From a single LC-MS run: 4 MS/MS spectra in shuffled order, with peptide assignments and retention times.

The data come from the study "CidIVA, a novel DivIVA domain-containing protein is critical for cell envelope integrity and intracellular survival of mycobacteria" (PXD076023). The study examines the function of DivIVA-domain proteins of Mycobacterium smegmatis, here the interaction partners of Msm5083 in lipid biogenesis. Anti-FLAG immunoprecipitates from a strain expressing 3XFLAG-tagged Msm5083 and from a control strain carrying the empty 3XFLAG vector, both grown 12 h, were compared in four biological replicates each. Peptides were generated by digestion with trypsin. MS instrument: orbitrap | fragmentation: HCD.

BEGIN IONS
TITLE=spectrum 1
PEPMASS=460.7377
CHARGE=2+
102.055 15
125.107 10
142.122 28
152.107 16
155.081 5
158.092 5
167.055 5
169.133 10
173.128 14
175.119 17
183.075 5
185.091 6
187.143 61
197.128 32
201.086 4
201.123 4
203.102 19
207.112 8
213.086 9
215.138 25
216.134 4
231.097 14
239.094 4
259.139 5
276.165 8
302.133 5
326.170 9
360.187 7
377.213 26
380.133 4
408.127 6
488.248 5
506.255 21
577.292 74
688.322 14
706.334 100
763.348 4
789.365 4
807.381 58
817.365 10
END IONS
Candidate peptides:
1. LTEAETTR (confidence 0.99)
Peak assignments:
y1	175.119
y2	276.165
y3	377.213
y4	506.255
y5	577.292
y6	706.334
y7	807.381
b2	215.138
y1-NH3	158.092
y2-NH3	259.139
y3-NH3	360.187
y4-H2O	488.248
y6-H2O	688.322
y7-H2O	789.365
b2-H2O	197.128
b3-H2O	326.170
a2	187.143
int. EA-H2O	183.075
int. TT-H2O	185.091
int. EA	201.086
int. TT	203.102
int. TE-H2O	213.086
int. TE	231.097
int. TEA	302.133
imm(E)	102.055
Elution time: 14.3 minutes

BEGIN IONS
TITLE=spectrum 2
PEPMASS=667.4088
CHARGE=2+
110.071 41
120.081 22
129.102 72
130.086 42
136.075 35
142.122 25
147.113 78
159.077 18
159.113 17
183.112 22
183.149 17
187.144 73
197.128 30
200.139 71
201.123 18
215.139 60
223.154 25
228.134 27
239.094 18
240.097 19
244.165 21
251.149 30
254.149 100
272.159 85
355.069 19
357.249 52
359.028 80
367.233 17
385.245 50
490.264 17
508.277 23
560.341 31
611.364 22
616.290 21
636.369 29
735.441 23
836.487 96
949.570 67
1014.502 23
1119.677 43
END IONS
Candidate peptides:
1. LTGLITVKDFVK (confidence 0.99)
Peak assignments:
y1	147.113
y4	508.277
y5	636.369
y6	735.441
y7	836.487
y8	949.570
y10	1119.677
y10^2+	560.341
b2	215.139
b3	272.159
b4	385.245
y1-H2O	129.102
y1-NH3	130.086
y4-H2O	490.264
b2-H2O	197.128
b3-H2O	254.149
b4-H2O	367.233
a2	187.144
a3	244.165
a4	357.249
int. TG	159.077
int. TV-H2O	183.112
int. TV	201.123
imm(F)	120.081
Elution time: 114.9 minutes

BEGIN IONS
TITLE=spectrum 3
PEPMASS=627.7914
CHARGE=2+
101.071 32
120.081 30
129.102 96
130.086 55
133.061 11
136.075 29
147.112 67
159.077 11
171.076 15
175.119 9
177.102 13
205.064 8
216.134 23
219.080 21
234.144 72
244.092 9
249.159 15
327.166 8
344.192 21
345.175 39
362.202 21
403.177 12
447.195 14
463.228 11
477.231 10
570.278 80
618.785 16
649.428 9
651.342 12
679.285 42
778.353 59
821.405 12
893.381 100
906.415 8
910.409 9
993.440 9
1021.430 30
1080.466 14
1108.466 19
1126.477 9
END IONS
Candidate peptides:
1. DMRFEVDQSK (confidence 0.99)
Peak assignments:
y1	147.112
y2	234.144
y3	362.202
y4	477.231
y9^2+	570.278
b3	403.177
b5	679.285
b6	778.353
b7	893.381
b7^2+	447.195
b8	1021.430
b9	1108.466
y1-H2O	129.102
y1-NH3	130.086
y2-H2O	216.134
y3-H2O	344.192
y3-NH3	345.175
a2	219.080
a8	993.440
parent-H2O^2+	618.785
int. DQ	244.092
imm(Q)	101.071
imm(F)	120.081
Elution time: 106.8 minutes

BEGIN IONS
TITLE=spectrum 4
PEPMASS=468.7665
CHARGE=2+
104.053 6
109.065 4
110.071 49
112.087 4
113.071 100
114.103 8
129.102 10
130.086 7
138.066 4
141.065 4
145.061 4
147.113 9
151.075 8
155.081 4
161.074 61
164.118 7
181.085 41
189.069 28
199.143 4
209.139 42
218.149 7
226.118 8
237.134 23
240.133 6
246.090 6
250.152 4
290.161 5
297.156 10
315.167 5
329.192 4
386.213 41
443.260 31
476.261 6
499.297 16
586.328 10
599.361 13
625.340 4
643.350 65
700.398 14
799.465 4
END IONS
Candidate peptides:
1. HVASVPGAAK (confidence 0.99)
Peak assignments:
y1	147.113
y2	218.149
y5	443.260
y8	700.398
y9	799.465
b2	237.134
y1-H2O	129.102
y1-NH3	130.086
b3-H2O	290.161
b5-H2O	476.261
a2	209.139
int. PGA	226.118
int. PGAA	297.156
imm(H)	110.071
Elution time: 14.7 minutes